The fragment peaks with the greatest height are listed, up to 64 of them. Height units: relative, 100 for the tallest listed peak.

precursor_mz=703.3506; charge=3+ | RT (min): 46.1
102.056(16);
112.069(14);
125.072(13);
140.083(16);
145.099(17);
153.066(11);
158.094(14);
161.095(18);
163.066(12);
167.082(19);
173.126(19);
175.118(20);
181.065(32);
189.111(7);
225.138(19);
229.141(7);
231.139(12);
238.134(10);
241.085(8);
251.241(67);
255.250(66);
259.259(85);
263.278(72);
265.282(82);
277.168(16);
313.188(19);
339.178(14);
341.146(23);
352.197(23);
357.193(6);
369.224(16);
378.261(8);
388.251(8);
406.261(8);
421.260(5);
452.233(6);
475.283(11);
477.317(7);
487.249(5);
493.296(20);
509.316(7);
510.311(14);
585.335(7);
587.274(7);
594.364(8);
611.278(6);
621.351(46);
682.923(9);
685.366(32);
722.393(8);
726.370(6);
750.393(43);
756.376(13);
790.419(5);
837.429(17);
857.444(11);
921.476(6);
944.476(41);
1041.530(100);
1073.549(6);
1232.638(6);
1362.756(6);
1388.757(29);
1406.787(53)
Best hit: [+304.2071]-TSQESTEPSTATSQPPR (prob. 0.99)
Mods: a TMTpro tag on the N-terminus | Elemental formula: C80[13C]7H143N23[15N]2O35 | Precursor error: -2.6 ppm | Explained intensity: 31% | Protein's organism: Cricetulus griseus | Neutral mass: 2107.030 Da | Order taken from the database: T6-E7, T10-A11, T12-Q14
Peak identities:
  1041.530 y10
  621.351 b3
  750.393 b4
  944.476 y9
  685.366 y6
  352.197 y3-NH3
  175.118 y1
  493.296 b2
  837.429 b5
  102.056 E immonium
  369.224 y3
  158.094 y1-NH3
  475.283 b2-H2O
  857.444 y8
  406.261 b1

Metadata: Organism(s): Cricetulus griseus. Sample details: run type: fraction series; strain: CHO-K1 GS; material: cells; extract: tryptic peptides, high pH reversed-phase fraction; fraction: fraction 1. The sample was digested using trypsin. What were the spectra measured on? timsTOF Pro.